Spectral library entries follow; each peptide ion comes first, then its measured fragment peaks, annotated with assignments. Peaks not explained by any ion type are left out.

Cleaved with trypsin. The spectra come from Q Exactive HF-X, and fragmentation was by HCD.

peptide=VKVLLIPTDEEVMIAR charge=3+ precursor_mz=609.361
175.121 | 18 y1
237.137 | 20 y4-NH3^2
246.159 | 27 y2
359.245 | 43 y3
490.288 | 100 y4
553.414 | 37 b5
580.792 | 69 y10^2
589.357 | 75 y5
666.501 | 65 b6
718.401 | 48 y6
847.442 | 28 y7
962.473 | 41 y8
1063.520 | 29 y9
1160.569 | 24 y10
How sure: high, 99%

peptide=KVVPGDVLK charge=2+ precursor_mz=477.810
101.109 | 6 a1
129.104 | 100 y1-H2O
130.088 | 20 y1-NH3
147.115 | 32 y1
211.147 | 10 b2-NH3
228.174 | 8 b2
260.200 | 8 y2
270.112 | 9 PGD internal
299.249 | 6 a3
309.232 | 8 b3-H2O
327.244 | 14 b3
359.270 | 7 y3
369.182 | 18 VPGD internal
482.268 | 11 PGDVL internal
628.375 | 71 y6
727.444 | 41 y7
826.515 | 13 y8
How sure: high, 99%